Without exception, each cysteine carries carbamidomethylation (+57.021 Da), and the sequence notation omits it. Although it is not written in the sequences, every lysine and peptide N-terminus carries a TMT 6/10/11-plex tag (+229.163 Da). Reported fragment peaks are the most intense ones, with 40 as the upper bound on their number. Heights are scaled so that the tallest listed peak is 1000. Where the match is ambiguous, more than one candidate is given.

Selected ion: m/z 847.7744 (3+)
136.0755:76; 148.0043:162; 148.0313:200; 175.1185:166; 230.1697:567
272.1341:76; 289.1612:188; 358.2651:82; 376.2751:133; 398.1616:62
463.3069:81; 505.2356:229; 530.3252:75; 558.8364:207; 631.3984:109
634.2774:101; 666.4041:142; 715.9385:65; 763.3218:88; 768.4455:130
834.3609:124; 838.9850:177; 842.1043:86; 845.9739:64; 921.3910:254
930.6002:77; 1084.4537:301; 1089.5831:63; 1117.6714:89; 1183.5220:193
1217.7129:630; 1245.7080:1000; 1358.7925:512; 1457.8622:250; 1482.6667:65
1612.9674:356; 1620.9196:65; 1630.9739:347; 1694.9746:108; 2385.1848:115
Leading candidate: LKTEEGEIVYSAEESENR - firm
Modified residues: only the fixed ones; Molecular formula: C103[13C]8H179N25[15N]2O40; Calculated mass: 2540.3012 Da; Intensity explained: 69%; Bonds covered: 13 of 17; Protein: Heterogeneous nuclear ribonucleoprotein L-like (Hnrnpll, Q921F4); Organism: Mus musculus; Neutral mass: 2540.301 Da; Order not shown by the fragments: L1-E4, S15-E16
Explained peaks: 136.0755 -> imm Y | 175.1185 -> y1 | 230.1697 -> intact tag | 272.1341 -> y2-NH3 | 289.1612 -> y2 | 505.2356 -> y4 | 530.3252 -> b5++ | 558.8364 -> b6++ | 634.2774 -> y5 | 763.3218 -> y6 | 834.3609 -> y7 | 842.1043 -> precursor-NH3+++ | 845.9739 -> b11-NH3++ | 921.3910 -> y8 | 930.6002 -> b4 | 1084.4537 -> y9 | 1183.5220 -> y10 | 1217.7129 -> a7 | 1245.7080 -> b7 | 1358.7925 -> b8 | 1457.8622 -> b9 | 1482.6667 -> y13 | 1620.9196 -> b10

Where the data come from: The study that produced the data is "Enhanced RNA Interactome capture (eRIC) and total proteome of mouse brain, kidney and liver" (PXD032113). The sample material stems from Mus musculus. Experimental condition: strain: C57BL/6J; genotype: wild type. Cleaved with trypsin. Tandem mass spectra were obtained on Orbitrap Fusion Lumos.